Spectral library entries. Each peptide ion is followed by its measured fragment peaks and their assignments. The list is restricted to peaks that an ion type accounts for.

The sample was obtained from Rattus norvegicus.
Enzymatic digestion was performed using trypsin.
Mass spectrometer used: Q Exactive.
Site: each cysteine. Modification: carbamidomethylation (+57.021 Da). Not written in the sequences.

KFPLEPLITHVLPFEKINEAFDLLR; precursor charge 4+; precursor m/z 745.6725
258.162 <14> [b2-H2O]
276.170 <47> [b2]
340.188 <71> [int. PLE]
374.169 <12> [int. PFE]
376.188 <9> [int. FDL]
401.290 <44> [y3]
451.264 <30> [int. ITHV]
502.267 <16> [int. PFEK]
588.838 <11> [b10++]
615.350 <17> [b5]
638.383 <14> [b11++]
734.418 <34> [y6]
789.120 <39> [y20+++]
796.417 <83> [y13++]
852.974 <37> [y14++]
902.179 <32> [y23+++]
971.022 <11> [y16++]
977.507 <100> [y8]
1021.545 <34> [y17++]
1090.588 <35> [y9]
1114.646 <11> [b19-H2O++]
1183.182 <51> [y20++]
1183.684 <94> [y20++ M+1]
1218.695 <11> [y10]
1219.704 <13> [y10 M+1]
Confidence: 99%

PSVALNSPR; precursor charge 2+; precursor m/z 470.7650
70.066 <100> [imm(P)]
157.096 <14> [a2]
167.082 <11> [b2-H2O]
175.120 <8> [y1]
185.093 <12> [b2]
586.326 <9> [y5]
657.380 <19> [y6]
756.434 <15> [y7]
843.463 <25> [y8]
Confidence: 99%